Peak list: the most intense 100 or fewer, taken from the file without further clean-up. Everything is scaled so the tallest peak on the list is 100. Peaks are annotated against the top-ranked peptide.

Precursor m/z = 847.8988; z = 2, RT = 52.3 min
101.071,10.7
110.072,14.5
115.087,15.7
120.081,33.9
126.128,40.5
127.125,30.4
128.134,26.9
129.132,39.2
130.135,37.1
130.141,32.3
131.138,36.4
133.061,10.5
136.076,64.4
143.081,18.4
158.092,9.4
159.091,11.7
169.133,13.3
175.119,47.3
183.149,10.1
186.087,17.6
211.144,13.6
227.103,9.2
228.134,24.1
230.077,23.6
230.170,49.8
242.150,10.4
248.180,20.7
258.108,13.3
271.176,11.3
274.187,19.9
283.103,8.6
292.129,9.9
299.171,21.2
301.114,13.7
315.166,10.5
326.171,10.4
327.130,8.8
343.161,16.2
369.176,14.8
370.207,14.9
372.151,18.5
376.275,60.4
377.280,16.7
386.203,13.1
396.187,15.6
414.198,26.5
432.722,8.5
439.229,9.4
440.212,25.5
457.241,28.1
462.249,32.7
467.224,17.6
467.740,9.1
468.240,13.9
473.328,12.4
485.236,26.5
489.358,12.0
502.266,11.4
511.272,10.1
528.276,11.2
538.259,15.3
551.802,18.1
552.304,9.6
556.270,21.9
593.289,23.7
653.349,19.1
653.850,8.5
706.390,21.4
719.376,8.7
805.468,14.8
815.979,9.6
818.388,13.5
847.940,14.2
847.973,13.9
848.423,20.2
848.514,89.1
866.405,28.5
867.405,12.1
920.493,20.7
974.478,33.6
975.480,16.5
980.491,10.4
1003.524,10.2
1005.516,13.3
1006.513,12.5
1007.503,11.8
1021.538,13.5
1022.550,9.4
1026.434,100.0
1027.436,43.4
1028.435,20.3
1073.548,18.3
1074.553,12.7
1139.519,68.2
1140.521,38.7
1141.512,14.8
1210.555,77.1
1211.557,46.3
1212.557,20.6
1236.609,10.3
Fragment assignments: 175.119 y1+, 274.187 y2+, 462.249 y4+, 593.289 y5+, 866.405 y7+, 1026.434 y8+, 1139.519 y9+, 1210.555 y10+, 143.081 b2+, 258.108 b3+, 372.151 b5+, 485.236 b6+, 556.270 b7+, 158.092 y1-NH3+, 467.224 b6-H2O+, 538.259 b7-H2O+, 115.087 a2+, 457.241 a6+, 528.276 a7+, 228.134 internal GGL, 230.077 internal DGG, 242.150 internal GLA, 299.171 internal GGLA, 301.114 internal ADGG, 343.161 internal DGGL, 126.128 reporter, 127.125 reporter, 128.134 reporter, 129.132 reporter, 130.135 reporter, 130.141 reporter, 131.138 reporter, 867.405 y7+ isotope, 1027.436 y8+ isotope, 1028.435 y8+ 2nd isotope, 1140.521 y9+ isotope, 1211.557 y10+ isotope, 1212.557 y10+ 2nd isotope
Assignment: AADGGLAIC[+57.0215]C[+57.0215]LMGMVR (almost certain, 99%)
Mods: carbamidomethylation on C9 and carbamidomethylation on C10
Formula: C68H119N21O21S4
Precursor mass error: +3.4 ppm
Bonds covered: 11 of 15
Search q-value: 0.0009
Neutral mass: 1693.783 Da

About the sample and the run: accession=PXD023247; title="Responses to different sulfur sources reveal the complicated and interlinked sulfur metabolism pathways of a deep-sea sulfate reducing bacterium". Organism of origin: Oceanidesulfovibrio marinus. Sample details: run type: fraction series; strain: CS1; material: cells. Protease for the digest: trypsin. The spectra come from Q Exactive Plus, and fragmentation was by HCD.